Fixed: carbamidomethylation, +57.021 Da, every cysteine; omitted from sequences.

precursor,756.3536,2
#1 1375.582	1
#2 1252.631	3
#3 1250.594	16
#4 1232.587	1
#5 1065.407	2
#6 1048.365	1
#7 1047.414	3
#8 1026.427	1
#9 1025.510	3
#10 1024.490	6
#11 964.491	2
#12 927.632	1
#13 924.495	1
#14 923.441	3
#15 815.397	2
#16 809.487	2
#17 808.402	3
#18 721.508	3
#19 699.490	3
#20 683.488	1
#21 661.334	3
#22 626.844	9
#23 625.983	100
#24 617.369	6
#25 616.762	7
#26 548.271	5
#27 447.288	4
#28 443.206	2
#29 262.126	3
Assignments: 1250.594 -> y12 | 1024.490 -> y10 | 548.271 -> y6 | 923.441 -> y9 | 1025.510 -> y10+i | 808.402 -> y8 | 661.334 -> y7 | 262.126 -> b2 | 1232.587 -> y12-H2O
Best hit: FNPETDFLTGADGK, probability 0.90
PTMs: none
Calculated monoisotopic mass: 1510.6940 Da
Precursor error: -0.9 ppm
Intensity explained: 22%
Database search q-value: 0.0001
Organism: Gallus gallus
Neutral mass: 1510.693 Da

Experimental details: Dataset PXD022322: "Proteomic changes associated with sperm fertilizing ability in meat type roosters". Species sampled: Gallus gallus. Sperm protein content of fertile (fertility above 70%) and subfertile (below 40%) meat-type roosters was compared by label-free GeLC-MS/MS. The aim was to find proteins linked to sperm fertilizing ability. Recorded for this sample: material: spermatozoa. The peptides result from digestion with trypsin. The data come from LTQ Orbitrap Velos.